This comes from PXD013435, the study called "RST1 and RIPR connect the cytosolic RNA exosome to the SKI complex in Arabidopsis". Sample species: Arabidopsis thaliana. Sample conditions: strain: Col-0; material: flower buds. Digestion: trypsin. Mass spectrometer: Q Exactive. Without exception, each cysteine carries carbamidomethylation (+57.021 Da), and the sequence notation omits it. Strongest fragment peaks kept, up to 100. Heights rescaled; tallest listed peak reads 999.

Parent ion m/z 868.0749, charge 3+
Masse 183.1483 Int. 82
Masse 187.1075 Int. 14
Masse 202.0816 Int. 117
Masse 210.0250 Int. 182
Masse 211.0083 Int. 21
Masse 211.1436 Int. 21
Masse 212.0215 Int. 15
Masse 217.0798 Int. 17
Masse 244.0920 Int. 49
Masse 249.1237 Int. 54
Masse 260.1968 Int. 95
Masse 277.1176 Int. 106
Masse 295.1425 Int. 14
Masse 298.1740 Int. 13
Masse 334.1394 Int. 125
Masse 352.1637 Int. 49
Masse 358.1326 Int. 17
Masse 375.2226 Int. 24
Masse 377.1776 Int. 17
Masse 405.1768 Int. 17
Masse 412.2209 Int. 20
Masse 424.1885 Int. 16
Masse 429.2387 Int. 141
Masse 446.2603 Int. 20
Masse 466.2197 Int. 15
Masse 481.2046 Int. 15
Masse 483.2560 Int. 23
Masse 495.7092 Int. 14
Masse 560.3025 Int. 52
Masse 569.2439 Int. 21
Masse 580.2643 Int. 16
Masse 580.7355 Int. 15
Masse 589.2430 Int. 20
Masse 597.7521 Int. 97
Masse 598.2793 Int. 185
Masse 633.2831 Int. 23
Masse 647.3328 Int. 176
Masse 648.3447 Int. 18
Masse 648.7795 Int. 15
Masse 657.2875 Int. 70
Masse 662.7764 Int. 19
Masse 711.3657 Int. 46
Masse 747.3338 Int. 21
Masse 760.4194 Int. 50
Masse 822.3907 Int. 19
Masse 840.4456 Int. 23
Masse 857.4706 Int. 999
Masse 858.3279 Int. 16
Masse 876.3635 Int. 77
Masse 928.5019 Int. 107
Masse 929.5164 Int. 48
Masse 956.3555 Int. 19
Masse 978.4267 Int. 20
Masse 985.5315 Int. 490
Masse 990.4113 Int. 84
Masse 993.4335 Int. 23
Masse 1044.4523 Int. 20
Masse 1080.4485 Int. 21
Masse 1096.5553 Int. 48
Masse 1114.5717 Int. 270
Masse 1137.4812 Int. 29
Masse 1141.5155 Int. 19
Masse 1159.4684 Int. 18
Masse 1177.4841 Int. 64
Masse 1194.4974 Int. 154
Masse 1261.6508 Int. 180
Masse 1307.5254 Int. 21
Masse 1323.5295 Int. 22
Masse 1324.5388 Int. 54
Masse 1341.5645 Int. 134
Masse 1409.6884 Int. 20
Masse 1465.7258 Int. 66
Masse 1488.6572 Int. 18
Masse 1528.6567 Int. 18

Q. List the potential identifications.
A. NSSSKENENFGFFEGAPLSNADLK, probability 0.99

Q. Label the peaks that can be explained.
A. y2 at 260.1968 | y3 at 375.2226 | y4 at 446.2603 | y5 at 560.3025 | y6 at 647.3328 | y7 at 760.4194 | y8 at 857.4706 | y8(2+) at 429.2387 | y9 at 928.5019 | y10 at 985.5315 | y11 at 1114.5717 | y12 at 1261.6508 | y14 at 1465.7258 | b2 at 202.0816 | b6 at 633.2831 | b7 at 747.3338 | b8 at 876.3635 | b9 at 990.4113 | b9(2+) at 495.7092 | b10 at 1137.4812 | b10(2+) at 569.2439 | b11 at 1194.4974 | b11(2+) at 597.7521 | b12 at 1341.5645 | y8-NH3 at 840.4456 | y11-H2O at 1096.5553 | b4-H2O at 358.1326 | b11-NH3 at 1177.4841 | b11-NH3(2+) at 589.2430 | b12-NH3 at 1324.5388 | b12-NH3(2+) at 662.7764 | PL-CO internal at 183.1483 | PL internal at 211.1436 | EN internal at 244.0920 | FE-CO internal at 249.1237 | FE internal at 277.1176 | FF internal at 295.1425 | PLS internal at 298.1740 | FEG internal at 334.1394 | FGF internal at 352.1637 | FEGA internal at 405.1768 | PLSN internal at 412.2209 | FFE internal at 424.1885 | GFFE internal at 481.2046 | PLSNA internal at 483.2560 | PLSNAD internal at 598.2793

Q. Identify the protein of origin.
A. Uncharacterized protein AT4g20720 (F21C20.70, Q9SVH5), residues 387 to 410; it is shared, with other genes numbering 8.

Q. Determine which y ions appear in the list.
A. y2, y3, y4, y5, y6, y7, y8, y9, y10, y11, y12 and y14.

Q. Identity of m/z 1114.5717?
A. m/z 1114.5717 is labelled y11, which refers to the last 11 residues (EGAPLSNADLK), charge 1+.

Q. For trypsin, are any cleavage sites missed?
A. Cleavage was missed after K5, for a total of 1.